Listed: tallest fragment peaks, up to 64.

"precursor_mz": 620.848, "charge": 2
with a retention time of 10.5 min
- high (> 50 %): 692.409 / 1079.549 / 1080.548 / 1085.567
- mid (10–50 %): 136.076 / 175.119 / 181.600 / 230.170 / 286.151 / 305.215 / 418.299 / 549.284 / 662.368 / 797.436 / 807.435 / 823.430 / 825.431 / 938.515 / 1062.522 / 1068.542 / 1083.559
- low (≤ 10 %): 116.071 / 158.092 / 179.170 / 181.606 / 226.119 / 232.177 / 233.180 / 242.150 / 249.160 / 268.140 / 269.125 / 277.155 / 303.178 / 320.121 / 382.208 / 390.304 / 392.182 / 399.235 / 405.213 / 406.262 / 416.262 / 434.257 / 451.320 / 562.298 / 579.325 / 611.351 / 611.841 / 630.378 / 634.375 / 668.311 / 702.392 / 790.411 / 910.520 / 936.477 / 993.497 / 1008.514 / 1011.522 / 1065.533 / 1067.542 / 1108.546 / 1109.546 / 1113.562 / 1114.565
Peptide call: (tmtpro)-EDLYLQR (firm, 99%)
PTMs: a TMTpro tag on the N-terminus; Formula: C49[13C]7H90N12[15N]2O17; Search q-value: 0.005; Taxon: Mus musculus
Marked peaks: 175.119: y1+ | 303.178: y2+ | 416.262: y3+ | 579.325: y4+ | 692.409: y5+ | 807.435: y6+ | 434.257: b1+ | 549.284: b2+ | 662.368: b3+ | 825.431: b4+ | 938.515: b5+ | 158.092: y1-NH3+ | 286.151: y2-NH3+ | 399.235: y3-NH3+ | 562.298: y4-NH3+ | 790.411: y6-NH3+ | 406.262: a1+ | 634.375: a3+ | 797.436: a4+ | 910.520: a5+ | 611.841: prec-H2O++ | 242.150: LQ internal | 249.160: LY-CO internal | 277.155: LY internal | 392.182: DLY internal | 405.213: YLQ internal | 136.076: imm. Y | 305.215: whole tag

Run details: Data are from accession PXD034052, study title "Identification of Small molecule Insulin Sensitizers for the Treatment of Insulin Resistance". The sample material stems from Mus musculus. The sample: multiplex: pooled TMTpro-16plex channels of mixed experimental conditions. The proteins were cleaved with trypsin. Fragment spectra were generated by HCD and measured on Orbitrap Eclipse.